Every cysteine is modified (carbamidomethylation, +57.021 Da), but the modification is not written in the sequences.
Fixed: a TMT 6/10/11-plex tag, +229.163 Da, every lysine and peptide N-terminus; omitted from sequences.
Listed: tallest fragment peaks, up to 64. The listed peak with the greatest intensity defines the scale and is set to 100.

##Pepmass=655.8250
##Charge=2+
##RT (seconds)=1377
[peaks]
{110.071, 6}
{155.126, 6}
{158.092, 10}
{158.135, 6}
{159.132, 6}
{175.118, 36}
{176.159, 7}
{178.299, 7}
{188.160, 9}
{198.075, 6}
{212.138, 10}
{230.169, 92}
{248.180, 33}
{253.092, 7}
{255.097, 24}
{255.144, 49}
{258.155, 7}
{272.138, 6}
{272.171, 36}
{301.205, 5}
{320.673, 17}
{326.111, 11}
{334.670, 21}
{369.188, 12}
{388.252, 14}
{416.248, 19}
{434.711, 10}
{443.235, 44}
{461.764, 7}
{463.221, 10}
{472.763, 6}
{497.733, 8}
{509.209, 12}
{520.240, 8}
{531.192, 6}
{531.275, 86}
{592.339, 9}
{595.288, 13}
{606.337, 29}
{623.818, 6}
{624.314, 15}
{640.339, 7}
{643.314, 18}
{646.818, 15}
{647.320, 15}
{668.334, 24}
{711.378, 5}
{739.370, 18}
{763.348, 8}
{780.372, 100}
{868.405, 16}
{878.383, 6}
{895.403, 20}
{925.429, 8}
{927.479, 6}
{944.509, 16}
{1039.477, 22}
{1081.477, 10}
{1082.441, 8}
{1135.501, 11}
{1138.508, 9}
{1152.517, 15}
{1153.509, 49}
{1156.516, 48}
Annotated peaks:
110.071,Imm-H
158.092,y_1-NH3
175.118,y_1
230.169,whole tag
253.092,internal DH
255.144,y_2-NH3
272.171,y_2
369.188,y_3-NH3
388.252,a_1
416.248,b_1
434.711,b_5++
443.235,y_4
463.221,b_6++
520.240,b_7++
531.275,b_2
640.339,a_3
643.314,y_6
646.818,prec-H2O++
647.320,prec-H2O++ iso1
668.334,b_3
711.378,a_4
739.370,b_4
763.348,y_7-NH3
780.372,y_7
868.405,b_5
895.403,y_8
925.429,b_6
1039.477,b_7
Leading candidate: WDHAEGNPR
Estimated probability: 0.99
Alternative assignments: n/a
Calculated monoisotopic mass: 1309.6366 Da | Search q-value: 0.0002 | Stretches of unproven order: none

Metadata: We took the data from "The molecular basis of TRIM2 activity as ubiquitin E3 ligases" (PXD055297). Species listed for the study: Homo sapiens and Mus musculus. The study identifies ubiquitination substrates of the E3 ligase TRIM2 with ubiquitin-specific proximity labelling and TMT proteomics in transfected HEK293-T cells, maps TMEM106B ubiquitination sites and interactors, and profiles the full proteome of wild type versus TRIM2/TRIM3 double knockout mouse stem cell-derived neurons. Peptides were produced with trypsin as the protease. Ions fragmented via HCD.